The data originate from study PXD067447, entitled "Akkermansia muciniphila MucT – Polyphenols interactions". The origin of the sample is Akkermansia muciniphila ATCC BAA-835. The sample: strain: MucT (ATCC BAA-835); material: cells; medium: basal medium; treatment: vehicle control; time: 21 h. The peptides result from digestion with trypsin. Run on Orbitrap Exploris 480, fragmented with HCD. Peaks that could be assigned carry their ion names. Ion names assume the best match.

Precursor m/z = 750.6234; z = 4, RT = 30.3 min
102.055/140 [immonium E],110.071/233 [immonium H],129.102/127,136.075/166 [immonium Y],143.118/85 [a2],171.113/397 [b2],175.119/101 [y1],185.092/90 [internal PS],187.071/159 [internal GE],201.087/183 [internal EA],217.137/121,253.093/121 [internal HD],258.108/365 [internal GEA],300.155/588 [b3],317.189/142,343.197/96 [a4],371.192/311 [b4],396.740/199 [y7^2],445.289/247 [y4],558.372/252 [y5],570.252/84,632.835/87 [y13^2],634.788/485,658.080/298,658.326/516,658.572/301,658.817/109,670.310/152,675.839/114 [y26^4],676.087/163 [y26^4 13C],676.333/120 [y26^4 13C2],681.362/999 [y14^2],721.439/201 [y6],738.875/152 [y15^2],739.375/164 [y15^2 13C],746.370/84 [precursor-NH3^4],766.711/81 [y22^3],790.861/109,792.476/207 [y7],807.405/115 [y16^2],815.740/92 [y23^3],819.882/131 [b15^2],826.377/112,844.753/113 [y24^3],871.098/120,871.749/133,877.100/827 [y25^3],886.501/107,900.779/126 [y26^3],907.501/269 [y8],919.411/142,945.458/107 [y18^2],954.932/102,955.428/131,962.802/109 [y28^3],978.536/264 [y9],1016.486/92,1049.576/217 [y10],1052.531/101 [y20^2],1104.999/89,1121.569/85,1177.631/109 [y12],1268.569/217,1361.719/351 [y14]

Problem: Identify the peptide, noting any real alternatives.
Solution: LGEAPSFGHTIFEHDPSGAAADAYLKAAR
Match confidence: 99%
Lower-ranked matches: none